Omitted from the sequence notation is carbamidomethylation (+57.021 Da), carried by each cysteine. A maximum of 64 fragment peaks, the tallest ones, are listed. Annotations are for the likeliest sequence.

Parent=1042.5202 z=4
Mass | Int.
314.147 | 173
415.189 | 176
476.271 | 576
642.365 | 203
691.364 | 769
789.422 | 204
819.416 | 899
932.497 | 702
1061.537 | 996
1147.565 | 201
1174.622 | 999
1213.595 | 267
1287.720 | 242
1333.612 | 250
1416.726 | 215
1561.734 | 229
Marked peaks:
- 476.271: y4
- 642.365: b7
- 691.364: y6
- 789.422: b8
- 819.416: y7
- 932.497: y8
- 1061.537: y9
- 1147.565: b12
- 1174.622: y10
- 1287.720: y11
- 1333.612: b14
- 1416.726: y12
- 1561.734: b16
Assignment: VFAAGPVFSEAAGEIDLFTTVGEQGQEEILEIQSQSLEK
Est. probability: 90%
Mods: none
Molecular formula: C185H288N44O65
Calculated mass: 4166.0583 Da
Intensity explained: 91%
Bonds covered: 13 of 38
Protein: DNA topoisomerase 4 subunit A (parC, A0AAX1K3Q6)
Organism: Streptococcus mutans
Stretches of unproven order: V1-V7, S9-A12, G13-E14, I15-D16, L17-E27, S34-Q35, S36-K39

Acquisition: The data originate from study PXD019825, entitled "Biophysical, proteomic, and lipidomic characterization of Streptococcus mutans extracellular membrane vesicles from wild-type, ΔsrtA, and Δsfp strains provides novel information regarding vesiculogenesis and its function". The sample was prepared from Streptococcus mutans serotype C. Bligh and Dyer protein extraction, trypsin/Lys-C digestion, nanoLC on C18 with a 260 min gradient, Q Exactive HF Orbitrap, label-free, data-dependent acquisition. Sample conditions: material: cytoplasmic membrane; medium: Terleckyj defined medium; genotype: srtA deletion. Digested with trypsin. MS instrument: Q Exactive HF.